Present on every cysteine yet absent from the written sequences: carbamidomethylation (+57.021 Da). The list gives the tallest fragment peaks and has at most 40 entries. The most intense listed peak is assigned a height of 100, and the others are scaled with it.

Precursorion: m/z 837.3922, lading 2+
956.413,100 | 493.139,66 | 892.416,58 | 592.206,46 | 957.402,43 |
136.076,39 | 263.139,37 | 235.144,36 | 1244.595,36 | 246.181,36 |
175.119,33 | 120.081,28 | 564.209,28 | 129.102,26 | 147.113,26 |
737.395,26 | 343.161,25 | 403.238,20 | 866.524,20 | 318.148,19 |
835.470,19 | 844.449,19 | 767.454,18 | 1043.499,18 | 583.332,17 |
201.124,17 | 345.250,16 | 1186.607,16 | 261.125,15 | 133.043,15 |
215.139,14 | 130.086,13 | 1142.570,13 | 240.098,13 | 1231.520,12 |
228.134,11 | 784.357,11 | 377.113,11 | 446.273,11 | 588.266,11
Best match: VYLDNLPSASM[+15.9949]YER, 60%
Annotated peaks: 136.076 (imm(Y)), 175.119 (y1), 235.144 (a2), 263.139 (b2), 343.161 (internal LDN), 588.266 (b5-17), 892.416 (y8-64), 956.413 (y8), 1043.499 (b10-17)

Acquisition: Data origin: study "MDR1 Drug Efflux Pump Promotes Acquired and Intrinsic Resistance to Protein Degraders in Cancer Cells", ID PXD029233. This sample is of Homo sapiens origin. The sample: strain: SUM159; material: cancer cells; resistance: MZ1-resistant; extract: total proteome. The protein sample was treated with trypsin for digestion. Fragmentation was done with HCD.